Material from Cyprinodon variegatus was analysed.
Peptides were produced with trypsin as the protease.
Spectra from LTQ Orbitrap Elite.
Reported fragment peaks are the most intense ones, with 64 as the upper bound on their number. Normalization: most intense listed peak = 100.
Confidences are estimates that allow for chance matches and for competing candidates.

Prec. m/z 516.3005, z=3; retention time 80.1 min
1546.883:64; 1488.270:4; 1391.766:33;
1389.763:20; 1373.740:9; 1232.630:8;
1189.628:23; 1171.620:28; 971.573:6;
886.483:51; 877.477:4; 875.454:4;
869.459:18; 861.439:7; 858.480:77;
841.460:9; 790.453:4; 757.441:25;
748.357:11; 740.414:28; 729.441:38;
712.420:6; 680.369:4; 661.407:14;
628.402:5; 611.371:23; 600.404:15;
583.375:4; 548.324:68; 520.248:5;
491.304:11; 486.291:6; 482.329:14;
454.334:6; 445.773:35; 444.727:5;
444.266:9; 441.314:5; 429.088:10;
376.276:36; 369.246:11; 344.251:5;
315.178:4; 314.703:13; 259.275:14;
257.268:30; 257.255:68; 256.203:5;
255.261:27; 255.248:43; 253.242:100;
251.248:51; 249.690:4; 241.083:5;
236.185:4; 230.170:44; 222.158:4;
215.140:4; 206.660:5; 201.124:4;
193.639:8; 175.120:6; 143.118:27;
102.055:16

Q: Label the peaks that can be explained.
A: Imm-E 102.055, b1^2+ 193.639, tag ion 230.170, b3^2+ 314.703, y1 376.276, b2-NH3 482.329, y2 491.304, y3 548.324, a3 600.404, b3-NH3 611.371, b3 628.402, y4 661.407, b4-NH3 740.414, b4 757.441, y5 790.453, b5-NH3 869.459, b5 886.483, b8 1171.620, precursor 1546.883

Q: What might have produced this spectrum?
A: [+229.1629]-RIEEELGDK[+229.1629]
Conf.: high, 99%

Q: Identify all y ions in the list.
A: y1, y2, y3, y4 and y5.

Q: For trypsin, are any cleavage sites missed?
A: 1, located after R1.

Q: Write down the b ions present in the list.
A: b1, b3, b4, b5 and b8.